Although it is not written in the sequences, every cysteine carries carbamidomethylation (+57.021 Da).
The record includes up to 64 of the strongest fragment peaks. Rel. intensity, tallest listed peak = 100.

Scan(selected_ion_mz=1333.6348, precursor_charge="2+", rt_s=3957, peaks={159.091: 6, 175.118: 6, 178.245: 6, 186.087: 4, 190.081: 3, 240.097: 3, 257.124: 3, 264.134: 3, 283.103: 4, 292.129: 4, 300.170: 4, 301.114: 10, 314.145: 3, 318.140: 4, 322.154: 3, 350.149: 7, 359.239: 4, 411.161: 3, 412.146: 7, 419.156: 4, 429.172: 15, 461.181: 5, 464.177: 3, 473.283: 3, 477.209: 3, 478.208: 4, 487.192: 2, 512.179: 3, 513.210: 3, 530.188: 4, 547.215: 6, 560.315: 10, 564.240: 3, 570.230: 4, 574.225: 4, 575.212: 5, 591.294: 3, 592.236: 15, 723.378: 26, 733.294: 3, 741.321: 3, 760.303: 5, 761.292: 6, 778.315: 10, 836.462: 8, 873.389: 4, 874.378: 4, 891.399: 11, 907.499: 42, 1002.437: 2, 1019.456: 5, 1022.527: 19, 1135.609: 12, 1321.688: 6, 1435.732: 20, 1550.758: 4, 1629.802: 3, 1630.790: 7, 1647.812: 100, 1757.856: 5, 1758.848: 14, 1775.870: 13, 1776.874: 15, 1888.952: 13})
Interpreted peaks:
159.091 immonium W
175.118 y1
186.087 int(GQ)
257.124 int(QQ)
264.134 int(QY-28)
283.103 b3-18
292.129 int(QY)
300.170 int(WL)
301.114 b3
314.145 int(GQQ)
322.154 int(YW-28)
350.149 int(YW)
359.239 y3
411.161 b4-18
412.146 b4-17
429.172 b4
473.283 y4
477.209 int(GQQY)
478.208 int(QYW)
513.210 int(PDNW)
560.315 y5
564.240 a5
574.225 b5-18
575.212 b5-17
591.294 int(QYWL)
592.236 b5
723.378 y6
741.321 int(PDNWLD)
760.303 b6-18
761.292 b6-17
778.315 b6
836.462 y7
873.389 b7-18
874.378 b7-17
891.399 b7
907.499 y8
1002.437 b8-17
1019.456 b8
1022.527 y9
1135.609 y10
1321.688 y11
1435.732 y12
1550.758 y13
1629.802 y14-18
1630.790 y14-17
1647.812 y14
1757.856 y15-18
1758.848 y15-17
1775.870 y15
1776.874 y15 isotope
1888.952 y16
First choice: DGQQYWLQPDNWLDAIYSNALR (about even, 50%); DGQQYWLQPDNWIDAIYSNALR (about even, 50%)
Observed mass: 2665.255 Da

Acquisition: The sample material stems from Prevotella intermedia ATCC 25611 = DSM 20706. Conditions of this sample: strain: ATCC 25611. Cleaved with trypsin. Mass spectrometer: Orbitrap Fusion Lumos.